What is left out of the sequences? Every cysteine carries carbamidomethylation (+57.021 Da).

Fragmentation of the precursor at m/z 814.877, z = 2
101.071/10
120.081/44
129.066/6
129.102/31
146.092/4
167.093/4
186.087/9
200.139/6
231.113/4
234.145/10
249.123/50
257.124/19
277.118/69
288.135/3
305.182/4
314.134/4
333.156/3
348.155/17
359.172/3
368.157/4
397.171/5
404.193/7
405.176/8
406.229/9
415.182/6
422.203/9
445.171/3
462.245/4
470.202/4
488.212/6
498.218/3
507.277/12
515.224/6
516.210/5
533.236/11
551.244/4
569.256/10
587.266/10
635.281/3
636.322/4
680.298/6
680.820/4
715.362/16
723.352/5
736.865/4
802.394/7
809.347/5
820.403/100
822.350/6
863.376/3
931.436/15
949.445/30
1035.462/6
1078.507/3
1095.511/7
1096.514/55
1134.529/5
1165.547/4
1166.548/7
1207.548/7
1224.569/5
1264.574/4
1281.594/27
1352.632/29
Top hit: FEAGQFEPSETTAKS
Conf.: confident
Modified residues: none | Formula: C71H105N17O27 | Calculated mass: 1627.7366 Da | Share of listed intensity explained: 79% | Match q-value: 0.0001 | Protein: Cytochrome c oxidase assembly factor 6 homolog (COA6, Q5JTJ3) | Protein positions: 111-125
Fragment annotation:
101.071/10 imm Q
120.081/44 imm F
129.066/6 int AG
129.102/31 ?
146.092/4 ?
167.093/4 ?
186.087/9 int GQ
200.139/6 int AK
231.113/4 ?
234.145/10 y2
249.123/50 a2
257.124/19 int AGQ
277.118/69 b2
288.135/3 ?
305.182/4 y3
314.134/4 int EPS
333.156/3 int GQF
348.155/17 b3
359.172/3 ?
368.157/4 ?
397.171/5 ?
404.193/7 int AGQF
405.176/8 b4
406.229/9 y4
415.182/6 int PSET
422.203/9 ?
445.171/3 ?
462.245/4 ?
470.202/4 ?
488.212/6 ?
498.218/3 ?
507.277/12 y5
515.224/6 b5-H2O
516.210/5 b5-NH3
533.236/11 b5
551.244/4 ?
569.256/10 ?
587.266/10 int PSETTA
635.281/3 ?
636.322/4 y6
680.298/6 b6
680.820/4 ?
715.362/16 ?
723.352/5 y7
736.865/4 ?
802.394/7 y8-H2O
809.347/5 b7
820.403/100 y8
822.350/6 ?
863.376/3 ?
931.436/15 y9-H2O
949.445/30 y9
1035.462/6 ?
1078.507/3 y10-H2O
1095.511/7 ?
1096.514/55 y10
1134.529/5 ?
1165.547/4 ?
1166.548/7 ?
1207.548/7 y11-NH3
1224.569/5 y11
1264.574/4 y12-NH3
1281.594/27 y12
1352.632/29 y13

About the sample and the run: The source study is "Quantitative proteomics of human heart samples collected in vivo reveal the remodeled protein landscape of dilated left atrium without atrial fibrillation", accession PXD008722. Sample species: Homo sapiens. Conditions of this sample: material: right atrium biopsy; clinical group: mitral valve regurgitation; fraction: 6. Protease for the digest: trypsin. Acquired on Q Exactive with HCD.